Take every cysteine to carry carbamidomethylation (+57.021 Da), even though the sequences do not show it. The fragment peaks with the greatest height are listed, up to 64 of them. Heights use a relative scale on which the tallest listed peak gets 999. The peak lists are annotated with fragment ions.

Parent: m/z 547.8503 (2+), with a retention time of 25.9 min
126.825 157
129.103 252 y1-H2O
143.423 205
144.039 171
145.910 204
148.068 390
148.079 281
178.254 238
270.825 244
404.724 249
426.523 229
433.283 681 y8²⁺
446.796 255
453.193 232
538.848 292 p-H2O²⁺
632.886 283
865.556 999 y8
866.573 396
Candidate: KTPVKPTPVK (tentative)
Measured neutral mass: 1093.686 Da

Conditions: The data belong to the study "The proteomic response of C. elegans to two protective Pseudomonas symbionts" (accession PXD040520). This one is from Caenorhabditis elegans. About 1,500 worms per replicate were lysed with SDS/guanidinium buffer, sonicated with glass beads, reduced, alkylated and digested by SP3. Label-free DDA HCD nanoLC-MS/MS used a 2 h gradient on a 50 cm C18 column with an Orbitrap Fusion Lumos. The sample: material: whole body; genotype: wild type; treatment: Pseudomonas lurida MYb11; time: 12 h post L4 (young adult); medium: peptone-free medium plates. The digesting enzyme was trypsin. Data were collected with HCD fragmentation on Orbitrap Fusion Lumos.